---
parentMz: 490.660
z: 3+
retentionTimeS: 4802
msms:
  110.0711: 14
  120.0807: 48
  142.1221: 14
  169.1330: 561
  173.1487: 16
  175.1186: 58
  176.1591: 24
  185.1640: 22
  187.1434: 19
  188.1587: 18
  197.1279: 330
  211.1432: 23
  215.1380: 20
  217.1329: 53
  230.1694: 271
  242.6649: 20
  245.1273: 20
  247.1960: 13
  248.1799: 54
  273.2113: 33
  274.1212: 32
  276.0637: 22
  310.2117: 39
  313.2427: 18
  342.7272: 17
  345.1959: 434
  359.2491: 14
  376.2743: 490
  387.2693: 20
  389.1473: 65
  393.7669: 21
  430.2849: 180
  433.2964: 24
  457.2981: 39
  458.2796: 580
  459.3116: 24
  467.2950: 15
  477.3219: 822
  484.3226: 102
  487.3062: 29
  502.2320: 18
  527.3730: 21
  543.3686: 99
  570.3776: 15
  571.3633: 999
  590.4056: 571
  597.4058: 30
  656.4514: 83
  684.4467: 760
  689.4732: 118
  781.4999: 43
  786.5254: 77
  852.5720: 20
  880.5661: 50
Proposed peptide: [TMT6plex]-DILLPVITK[TMT6plex] 99%
Elemental formula: C64[13C]8H126N12[15N]2O17; Theoretical neutral mass: 1468.9634 Da; Species: Mus musculus; Precursor neutral mass: 1468.958 Da
Matched peaks: int PV-28 at 169.1330 | int IT-28 at 187.1434 | int PV at 197.1279 | int LP at 211.1432 | int IT at 215.1380 | whole tag at 230.1694 | int LPV at 310.2117 | b1 at 345.1959 | y1-17 at 359.2491 | y1 at 376.2743 | y5^2+ at 393.7669 | a2 at 430.2849 | b2 at 458.2796 | y2-18 at 459.3116 | y2 at 477.3219 | a3 at 543.3686 | b3 at 571.3633 | y3 at 590.4056 | a4 at 656.4514 | b4 at 684.4467 | y4 at 689.4732 | b5 at 781.4999 | y5 at 786.5254 | a6 at 852.5720 | b6 at 880.5661

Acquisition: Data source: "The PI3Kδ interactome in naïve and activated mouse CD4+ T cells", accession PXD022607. Sample source (organism): Mus musculus. Recorded for this sample: material: CD4+ T cell blasts; extract: streptavidin affinity purification; mixed: p110δ-AviTag vs control pull-down, unstimulated vs TCR-stimulated. The digesting enzyme was trypsin. Instrument: Q Exactive Plus (fragmentation by HCD).